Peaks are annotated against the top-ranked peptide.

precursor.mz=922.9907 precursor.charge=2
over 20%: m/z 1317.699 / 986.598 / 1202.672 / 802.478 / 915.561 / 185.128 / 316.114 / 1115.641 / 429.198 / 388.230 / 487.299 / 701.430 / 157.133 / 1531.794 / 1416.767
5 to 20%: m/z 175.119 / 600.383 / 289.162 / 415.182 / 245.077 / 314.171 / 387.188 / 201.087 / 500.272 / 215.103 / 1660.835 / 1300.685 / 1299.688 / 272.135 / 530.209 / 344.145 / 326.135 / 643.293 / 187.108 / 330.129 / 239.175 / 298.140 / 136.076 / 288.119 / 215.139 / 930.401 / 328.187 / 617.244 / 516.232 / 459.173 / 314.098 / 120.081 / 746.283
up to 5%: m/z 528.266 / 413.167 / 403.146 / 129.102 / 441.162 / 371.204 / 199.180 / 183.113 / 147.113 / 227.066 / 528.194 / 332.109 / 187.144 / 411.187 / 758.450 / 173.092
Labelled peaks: 157.133 a2; 173.092 AE-CO internal; 175.119 y1; 185.128 b2; 187.108 DV-CO internal; 187.144 LT-CO internal; 201.087 AE internal; 215.103 DV internal; 215.139 LT internal; 227.066 ED-H2O internal; 245.077 ED internal; 272.135 y2-NH3; 288.119 SEA internal; 289.162 y2; 314.098 DSE-H2O internal; 314.171 b3; 316.114 AED internal; 326.135 EDV-H2O internal; 330.129 DVD internal; 332.109 DSE internal; 344.145 EDV internal; 371.204 y3-NH3; 388.230 y3; 403.146 DSEA internal; 411.187 b4-H2O; 415.182 AEDV internal; 429.198 b4; 459.173 EDVD internal; 487.299 y4; 500.272 a5; 528.266 b5; 600.383 y5; 643.293 b6; 701.430 y6; 802.478 y7; 915.561 y8; 930.401 b9; 986.598 y9; 1115.641 y10; 1202.672 y11; 1299.688 y12-H2O; 1300.685 y12-NH3; 1317.699 y12; 1416.767 y13; 1531.794 y14; 1660.835 y15
Call: IAEDVDSEALTTLVVNR
How sure: good, 90%
Modifications: none
Chemical formula: C78H133N21O30
Error: +7.7 ppm
Explained intensity: 90%
Backbone bonds with an ion: 15 of 16
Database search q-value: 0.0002
Observed mass: 1843.967 Da
Peptide ends: one end was not made by the enzyme

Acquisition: The analysed material came from Prevotella intermedia ATCC 25611 = DSM 20706. Sample conditions: strain: ATCC 25611; medium: brain-heart infusion and tryptic soy broth with hemin, vitamin K and cysteine; time: 24 h growth. The peptides result from digestion with trypsin. The instrument was Orbitrap Fusion Lumos.